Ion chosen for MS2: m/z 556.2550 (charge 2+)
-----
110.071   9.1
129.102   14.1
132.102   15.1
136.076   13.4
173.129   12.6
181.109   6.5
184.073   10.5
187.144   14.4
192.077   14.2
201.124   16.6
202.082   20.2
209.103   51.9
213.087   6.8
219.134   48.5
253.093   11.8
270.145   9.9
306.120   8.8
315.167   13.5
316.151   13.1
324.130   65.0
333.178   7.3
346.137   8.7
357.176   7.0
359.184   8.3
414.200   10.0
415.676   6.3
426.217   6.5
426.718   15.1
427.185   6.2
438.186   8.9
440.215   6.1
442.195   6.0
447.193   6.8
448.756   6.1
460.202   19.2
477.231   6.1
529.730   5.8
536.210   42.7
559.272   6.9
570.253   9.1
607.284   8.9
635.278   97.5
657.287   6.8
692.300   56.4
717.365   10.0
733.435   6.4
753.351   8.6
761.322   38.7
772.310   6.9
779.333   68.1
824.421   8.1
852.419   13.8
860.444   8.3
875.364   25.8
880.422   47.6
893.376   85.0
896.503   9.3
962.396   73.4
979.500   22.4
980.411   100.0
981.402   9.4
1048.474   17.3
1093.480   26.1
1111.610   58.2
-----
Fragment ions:
132.102: y1 +L
219.134: y2 +S
333.178: y3 +N
477.231: y5 +GS
209.103: b2 +AH
324.130: b3 +D
536.210: b5 +PD
635.278: b6 +V
692.300: b7 +G
779.333: b8 +S
893.376: b9 +N
447.193: b9^2
980.411: b10 +S
201.124: y2-H2O
315.167: y3-H2O
316.151: y3-NH3
460.202: y5-NH3
559.272: y6-NH3
306.120: b3-H2O
761.322: b8-H2O
875.364: b9-H2O
438.186: b9-H2O^2
962.396: b10-H2O
181.109: a2
607.284: a6
184.073: internal-SN-H2O
202.082: internal-SN
213.087: internal-DP
253.093: internal-HD
346.137: internal-GSNS
427.185: internal-DPDV
570.253: internal-PDVGSN
110.071: H immonium
Potential peptides:
  AHDPDVGSNSL	0.99
Mods: none | Chemical formula: C45H70N14O19 | Calculated mass: 1110.4942 Da | From protein: Protocadherin gamma-C3 (PCDHGC3, Q9UN70) | Location: 159-169 | Taxon: Homo sapiens | Precursor neutral mass: 1110.495 Da

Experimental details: Organism(s): Homo sapiens. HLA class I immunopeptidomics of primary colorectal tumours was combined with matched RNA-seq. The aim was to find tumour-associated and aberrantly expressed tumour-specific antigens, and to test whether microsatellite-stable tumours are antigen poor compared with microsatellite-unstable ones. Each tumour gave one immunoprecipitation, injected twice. Sample details: material: primary tumor tissue (colon); clinical group: colorectal adenocarcinoma; extract: HLA class I peptides (W6/32 immunoprecipitation). The analysis was done without digesting the sample with a protease. Instrument of acquisition: Orbitrap Ascend.